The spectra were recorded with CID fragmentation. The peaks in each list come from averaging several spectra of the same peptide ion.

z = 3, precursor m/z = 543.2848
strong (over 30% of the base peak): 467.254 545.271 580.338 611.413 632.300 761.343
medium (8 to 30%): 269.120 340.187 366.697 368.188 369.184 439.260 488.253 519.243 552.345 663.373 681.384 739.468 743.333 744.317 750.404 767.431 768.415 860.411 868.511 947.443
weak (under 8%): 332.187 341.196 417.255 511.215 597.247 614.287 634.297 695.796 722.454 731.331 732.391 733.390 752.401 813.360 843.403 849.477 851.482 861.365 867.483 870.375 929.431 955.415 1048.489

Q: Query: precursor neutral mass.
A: With 1.00728 as the proton mass, (m/z − 1.00728) × 3 = 1626.833 Da.

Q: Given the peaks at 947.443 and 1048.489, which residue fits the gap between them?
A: Between the peaks lies a gap of 101.046, matching threonine (T), for which the residue mass is 101.048.

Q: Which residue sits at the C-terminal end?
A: It is arginine (R).

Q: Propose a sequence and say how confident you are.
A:
1. PGGGVVITSVESGGNAAR [0.99]

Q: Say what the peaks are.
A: b4+ at 269.120; b5+ at 368.188; a6+ at 439.260; b6+ at 467.254; y5+ at 488.253; y6+ at 545.271; a7+ at 552.345; b7+ at 580.338; y7-H2O+ at 614.287; y7+ at 632.300; b8-H2O+ at 663.373; b8+ at 681.384; y8-H2O+ at 743.333; y8-NH3+ at 744.317; b9-H2O+ at 750.404; y8+ at 761.343; b9+ at 768.415; b10-H2O+ at 849.477; y9+ at 860.411; b10+ at 867.483; y10-H2O+ at 929.431; y10+ at 947.443; y11+ at 1048.489

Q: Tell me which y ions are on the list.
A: y5, y6, y7, y8, y9, y10 and y11.

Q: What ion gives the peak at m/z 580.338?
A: The identity of the m/z 580.338 peak is b7+: the first 7 residues (PGGGVVI), charge 1+.